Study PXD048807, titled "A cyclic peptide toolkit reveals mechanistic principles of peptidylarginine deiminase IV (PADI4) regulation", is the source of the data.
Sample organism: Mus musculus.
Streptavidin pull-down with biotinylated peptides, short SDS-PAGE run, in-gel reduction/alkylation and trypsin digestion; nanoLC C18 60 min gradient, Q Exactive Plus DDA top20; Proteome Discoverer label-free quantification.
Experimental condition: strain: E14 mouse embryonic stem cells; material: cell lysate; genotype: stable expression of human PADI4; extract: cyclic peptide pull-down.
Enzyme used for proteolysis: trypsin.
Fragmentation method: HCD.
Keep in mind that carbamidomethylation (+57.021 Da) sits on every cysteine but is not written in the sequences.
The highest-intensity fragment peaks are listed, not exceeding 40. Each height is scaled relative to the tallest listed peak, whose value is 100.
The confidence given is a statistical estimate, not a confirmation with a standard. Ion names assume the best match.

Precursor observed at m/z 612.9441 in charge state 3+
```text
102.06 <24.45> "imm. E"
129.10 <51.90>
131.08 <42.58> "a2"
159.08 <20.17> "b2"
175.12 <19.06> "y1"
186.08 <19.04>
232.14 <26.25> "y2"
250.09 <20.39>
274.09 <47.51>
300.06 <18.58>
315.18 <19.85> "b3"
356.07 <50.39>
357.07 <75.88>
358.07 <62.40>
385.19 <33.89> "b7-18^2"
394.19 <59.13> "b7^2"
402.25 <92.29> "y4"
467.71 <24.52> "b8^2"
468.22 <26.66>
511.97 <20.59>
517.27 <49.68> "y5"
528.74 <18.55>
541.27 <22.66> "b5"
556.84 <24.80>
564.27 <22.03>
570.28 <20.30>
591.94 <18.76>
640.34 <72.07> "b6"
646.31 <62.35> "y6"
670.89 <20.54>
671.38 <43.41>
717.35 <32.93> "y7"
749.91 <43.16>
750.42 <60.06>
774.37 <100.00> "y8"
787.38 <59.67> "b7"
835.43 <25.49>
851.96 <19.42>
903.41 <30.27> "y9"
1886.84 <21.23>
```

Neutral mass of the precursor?
Result 1835.810 Da; calc: (m/z − 1.00728) × 3.

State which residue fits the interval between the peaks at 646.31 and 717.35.
The residue matching the gap of 71.04 is alanine (A), residue mass 71.04.

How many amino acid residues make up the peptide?
Number of residues: 17.

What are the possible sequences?
TGRPEVM[+15.9949]M[+15.9949]EGAEDGLGR (0.99)

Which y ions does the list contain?
y1, y2, y4, y5, y6, y7, y8 and y9.

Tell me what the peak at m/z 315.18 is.
You are looking at b3 at m/z 315.18, which corresponds to the first 3 residues (TGR), charge 1+.